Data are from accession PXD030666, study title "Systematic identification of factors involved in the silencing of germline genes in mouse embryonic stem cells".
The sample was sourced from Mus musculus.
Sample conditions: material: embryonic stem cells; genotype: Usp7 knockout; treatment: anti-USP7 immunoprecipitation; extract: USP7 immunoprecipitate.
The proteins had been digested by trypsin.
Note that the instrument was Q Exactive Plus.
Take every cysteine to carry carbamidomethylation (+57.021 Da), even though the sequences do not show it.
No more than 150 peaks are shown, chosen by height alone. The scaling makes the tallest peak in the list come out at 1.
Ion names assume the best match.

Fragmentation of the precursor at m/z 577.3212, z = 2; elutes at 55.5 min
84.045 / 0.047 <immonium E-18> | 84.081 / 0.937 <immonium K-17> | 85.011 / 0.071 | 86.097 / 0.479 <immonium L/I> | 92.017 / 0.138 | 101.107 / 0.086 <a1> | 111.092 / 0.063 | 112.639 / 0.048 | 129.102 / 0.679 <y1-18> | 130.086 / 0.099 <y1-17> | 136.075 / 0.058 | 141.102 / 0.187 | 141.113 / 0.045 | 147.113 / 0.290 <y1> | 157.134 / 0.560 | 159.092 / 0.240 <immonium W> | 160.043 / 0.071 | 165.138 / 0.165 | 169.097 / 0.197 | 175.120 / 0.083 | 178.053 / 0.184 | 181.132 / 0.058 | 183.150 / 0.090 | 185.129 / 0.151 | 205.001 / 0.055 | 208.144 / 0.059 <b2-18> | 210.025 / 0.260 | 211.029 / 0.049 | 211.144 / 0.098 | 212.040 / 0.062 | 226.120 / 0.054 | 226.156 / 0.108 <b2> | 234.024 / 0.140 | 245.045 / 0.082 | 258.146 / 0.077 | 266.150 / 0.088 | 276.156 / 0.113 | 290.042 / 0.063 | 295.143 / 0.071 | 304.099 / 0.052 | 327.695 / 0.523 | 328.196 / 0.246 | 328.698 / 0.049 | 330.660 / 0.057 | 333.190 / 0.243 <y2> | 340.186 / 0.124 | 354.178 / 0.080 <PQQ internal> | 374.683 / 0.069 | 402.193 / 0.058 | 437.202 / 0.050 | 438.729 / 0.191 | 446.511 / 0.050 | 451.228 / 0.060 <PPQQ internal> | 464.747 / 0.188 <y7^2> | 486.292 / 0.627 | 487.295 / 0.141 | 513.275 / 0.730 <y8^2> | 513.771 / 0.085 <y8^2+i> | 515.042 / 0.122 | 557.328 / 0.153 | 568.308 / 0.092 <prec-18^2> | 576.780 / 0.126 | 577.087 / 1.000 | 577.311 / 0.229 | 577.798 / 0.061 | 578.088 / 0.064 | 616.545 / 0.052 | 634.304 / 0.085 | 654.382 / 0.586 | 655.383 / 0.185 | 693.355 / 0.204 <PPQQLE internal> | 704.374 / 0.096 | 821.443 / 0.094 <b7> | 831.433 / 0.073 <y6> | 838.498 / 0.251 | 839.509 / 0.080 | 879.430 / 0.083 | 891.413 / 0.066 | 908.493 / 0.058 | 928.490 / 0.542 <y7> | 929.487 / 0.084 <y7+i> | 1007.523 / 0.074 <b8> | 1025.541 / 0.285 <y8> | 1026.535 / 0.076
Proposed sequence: KPPQQLEWK
Probability: 98%
Chemical formula: C54H84N14O14 | Mass error: -1.1 ppm | Protein's organism: Mus musculus